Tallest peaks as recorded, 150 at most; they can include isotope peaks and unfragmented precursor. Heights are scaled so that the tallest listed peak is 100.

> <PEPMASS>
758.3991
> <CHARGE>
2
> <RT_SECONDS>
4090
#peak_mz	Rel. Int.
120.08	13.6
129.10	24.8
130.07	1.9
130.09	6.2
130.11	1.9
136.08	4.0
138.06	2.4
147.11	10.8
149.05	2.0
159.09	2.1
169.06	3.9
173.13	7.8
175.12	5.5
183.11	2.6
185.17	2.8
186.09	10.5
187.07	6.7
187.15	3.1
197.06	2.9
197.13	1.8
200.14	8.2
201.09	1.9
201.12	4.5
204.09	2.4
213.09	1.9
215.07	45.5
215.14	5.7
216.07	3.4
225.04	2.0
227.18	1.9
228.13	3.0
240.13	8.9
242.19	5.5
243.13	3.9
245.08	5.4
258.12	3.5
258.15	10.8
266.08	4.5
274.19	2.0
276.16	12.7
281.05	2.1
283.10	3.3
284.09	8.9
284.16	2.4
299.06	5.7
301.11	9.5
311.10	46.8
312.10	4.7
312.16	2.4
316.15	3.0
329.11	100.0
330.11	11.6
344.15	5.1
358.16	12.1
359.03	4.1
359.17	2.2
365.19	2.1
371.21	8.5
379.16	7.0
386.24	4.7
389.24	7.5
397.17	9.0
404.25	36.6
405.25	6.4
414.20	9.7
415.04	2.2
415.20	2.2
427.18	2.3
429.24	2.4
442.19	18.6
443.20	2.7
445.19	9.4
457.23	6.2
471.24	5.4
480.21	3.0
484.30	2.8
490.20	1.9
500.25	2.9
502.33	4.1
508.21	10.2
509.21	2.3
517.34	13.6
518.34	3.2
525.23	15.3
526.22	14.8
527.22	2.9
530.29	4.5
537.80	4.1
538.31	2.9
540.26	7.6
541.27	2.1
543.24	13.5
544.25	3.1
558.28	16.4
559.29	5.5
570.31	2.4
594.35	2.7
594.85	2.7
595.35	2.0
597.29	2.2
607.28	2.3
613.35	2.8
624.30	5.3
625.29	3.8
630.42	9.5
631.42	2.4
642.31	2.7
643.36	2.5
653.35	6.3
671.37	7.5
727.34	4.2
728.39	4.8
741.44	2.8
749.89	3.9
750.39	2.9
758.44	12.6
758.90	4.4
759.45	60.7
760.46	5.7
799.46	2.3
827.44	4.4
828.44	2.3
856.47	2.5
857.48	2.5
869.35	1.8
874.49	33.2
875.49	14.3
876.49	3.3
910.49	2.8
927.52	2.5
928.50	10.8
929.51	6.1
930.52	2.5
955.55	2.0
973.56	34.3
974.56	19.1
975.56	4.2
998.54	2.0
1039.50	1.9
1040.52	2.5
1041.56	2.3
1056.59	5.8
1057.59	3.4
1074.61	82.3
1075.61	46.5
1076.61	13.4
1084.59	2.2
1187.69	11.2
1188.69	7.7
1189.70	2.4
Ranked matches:
1. [Formyl]-DANITVDELIKEK: 85%
2. anything else: 15%
Modified residues: formylation on the N-terminus
Precursor error: +0.6 ppm
Share of listed intensity explained: 70%
Bonds covered: 10 of 12
Protein: Elongation factor Ts, mitochondrial (tsf, A0A6B7IKG3)
Location: 167-179
Neutral mass: 1514.784 Da
Interpreted peaks: y1-H2O (129.10), y1-NH3 (130.09), y1-H2O isotope (130.11), y1 (147.11), internal TV-CO (173.13), internal TV-H2O (183.11), internal AN (186.09), a2 (187.07), internal IT-CO (187.15), b2-H2O (197.06), internal IT-H2O (197.13), internal NI-CO (200.14), internal TV (201.12), b2 (215.07), internal IT (215.14), b2 isotope (216.07), internal LI (227.18), internal NI (228.13), internal IK (242.19), internal EL (243.13), internal DE (245.08), y2 (276.16), a3 (301.11), b3-H2O (311.10), b3-H2O isotope (312.10), internal TVD (316.15), b3 (329.11), b3 isotope (330.11), internal VDE (344.15), internal DEL (358.16), internal DEL isotope (359.17), y3-H2O (386.24), y3 (404.25), y3 isotope (405.25), a4 (414.20), a4 isotope (415.20), y7-NH3++ (429.24), b4 (442.19), b4 isotope (443.20), internal TVDE (445.19), internal VDEL (457.23), internal DELI (471.24), y4 (517.34), y4 isotope (518.34), b5-H2O (525.23), b5-NH3 (526.22), b5-NH3 isotope (527.22), y9++ (537.80), y9++ isotope (538.31), b5 (543.24), b5 isotope (544.25), y10++ (594.35), y10++ isotope (594.85), y10++ 2nd isotope (595.35), b6-H2O (624.30), y5 (630.42), y5 isotope (631.42), b6 (642.31), precursor-NH3++ (749.89), precursor-NH3++ isotope (750.39), y7-H2O (856.47), y7-H2O isotope (857.48), b8-NH3 (869.35), y7 (874.49), y7 isotope (875.49), y7 2nd isotope (876.49), y8-H2O (955.55), y8 (973.56), y8 isotope (974.56), y8 2nd isotope (975.56), y9-H2O (1056.59), y9-H2O isotope (1057.59), y9 (1074.61), y9 isotope (1075.61), y9 2nd isotope (1076.61), y10 (1187.69), y10 isotope (1188.69)

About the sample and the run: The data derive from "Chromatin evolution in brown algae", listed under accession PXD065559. The study surveys histone post-translational modifications across brown algae and an outgroup to trace chromatin evolution. Histones from fertile gametophytes of several species were profiled by mass spectrometry to identify modifications, alongside ChIP-seq and RNA-seq. Experimental condition: organism: Undaria pinnatifida; medium: Provasoli enriched seawater; extract: acid-extracted histones, in-gel trypsin digest; method: Orbitrap Astral, data-dependent acquisition. Cleavage enzyme: trypsin. Ion dissociation was performed by HCD.